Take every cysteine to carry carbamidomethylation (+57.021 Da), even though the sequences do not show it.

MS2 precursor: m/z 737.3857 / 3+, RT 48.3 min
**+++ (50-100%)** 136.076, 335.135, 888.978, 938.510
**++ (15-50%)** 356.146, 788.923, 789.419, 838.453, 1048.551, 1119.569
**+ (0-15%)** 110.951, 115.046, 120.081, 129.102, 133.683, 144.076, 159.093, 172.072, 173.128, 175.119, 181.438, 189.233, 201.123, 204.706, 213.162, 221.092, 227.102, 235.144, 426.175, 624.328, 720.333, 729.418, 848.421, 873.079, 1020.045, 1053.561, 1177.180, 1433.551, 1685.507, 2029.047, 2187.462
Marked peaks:
175.12	y1
720.33	y5
848.42	y6
1048.55	y8
1119.57	y9
788.92	y13²⁺
838.45	y14²⁺
888.98	y15²⁺
938.51	y16²⁺
1020.05	y17²⁺
172.07	b2
335.14	b3
144.08	a2
173.13	int VT-CO
201.12	int VT
221.09	int GY
136.08	immonium Y
159.09	immonium W
789.42	y13²⁺+i
Candidates, best first:
#1 NGYVTVSEIKASLKWETER, 99%
Modified residues: none; Precursor mass error: -1.2 ppm; Explained intensity: 80%; Cleavages seen: 10 of 18; Species: Homo sapiens; Observed mass: 2209.135 Da; Order not fixed by the main ion series: N1-G2, S7-K10, S12-L13, W15-E18

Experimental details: The sample derives from Homo sapiens. For digestion, trypsin was used. The peptide ions were fragmented by HCD.